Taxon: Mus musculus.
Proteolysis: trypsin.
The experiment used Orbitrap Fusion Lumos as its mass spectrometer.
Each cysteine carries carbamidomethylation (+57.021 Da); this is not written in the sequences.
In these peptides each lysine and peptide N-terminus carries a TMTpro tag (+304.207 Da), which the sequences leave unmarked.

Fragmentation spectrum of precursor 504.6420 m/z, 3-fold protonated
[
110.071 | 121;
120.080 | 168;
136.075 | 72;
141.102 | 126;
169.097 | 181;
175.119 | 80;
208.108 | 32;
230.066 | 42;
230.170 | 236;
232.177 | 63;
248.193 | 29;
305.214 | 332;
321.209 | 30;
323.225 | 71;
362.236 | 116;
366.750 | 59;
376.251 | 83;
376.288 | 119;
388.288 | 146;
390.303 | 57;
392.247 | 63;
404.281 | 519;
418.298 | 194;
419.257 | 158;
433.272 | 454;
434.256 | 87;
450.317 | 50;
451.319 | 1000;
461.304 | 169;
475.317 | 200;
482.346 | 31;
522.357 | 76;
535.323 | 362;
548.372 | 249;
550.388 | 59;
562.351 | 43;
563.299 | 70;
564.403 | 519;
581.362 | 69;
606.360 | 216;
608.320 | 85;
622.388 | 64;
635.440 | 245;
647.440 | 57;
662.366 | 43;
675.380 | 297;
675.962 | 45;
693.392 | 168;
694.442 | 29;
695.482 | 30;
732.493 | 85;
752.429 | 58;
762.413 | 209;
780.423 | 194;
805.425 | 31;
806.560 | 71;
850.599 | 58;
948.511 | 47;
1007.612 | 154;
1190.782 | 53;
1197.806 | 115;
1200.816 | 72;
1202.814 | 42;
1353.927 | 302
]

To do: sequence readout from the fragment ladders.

The precursor m/z of 504.6420 at charge 3+ translates to a neutral mass of 1510.904 Da.

y ladder, starting at 19.018 for water plus a proton, read from the C-terminus:
y1 451.319: +432.301 = K(+304.21)
y2 564.403: +113.084 = L/I
y3 635.440: +71.037 = A
y4 732.493: +97.053 = P
Spacing between the final y ion and MH+: 779.42 = an unassigned stretch

b ladder, starting at 1.007 for a proton, read from the N-terminus:
b1 404.281: +403.274 = V with the terminal +304.21
b2 535.323: +131.042 = M
b3 606.360: +71.037 = A
b4 693.392: +87.032 = S
b5 780.423: +87.031 = S
b7 948.511: +168.088 = a mass that would fit A + P
(MH+ - H2O) less the final b ion: 545.39 = a mass that would fit K(+304.21) + L/I

Record: peptide VMASSPALK, matched; mass 1510.904 Da, calculated. The masses do not tell L from I, so that choice is not read from the ladders.

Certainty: almost certain, 99%
Ions assigned: 451.32 (y1), 564.40 (y2), 635.44 (y3), 732.49 (y4), 366.75 (y4^2), 404.28 (b1), 535.32 (b2), 606.36 (b3), 693.39 (b4), 780.42 (b5), 948.51 (b7), 675.38 (b4-18), 762.41 (b5-18), 376.29 (a1), 752.43 (a5), 141.10 (int PA-28), 169.10 (int PA), 305.21 (intact tag)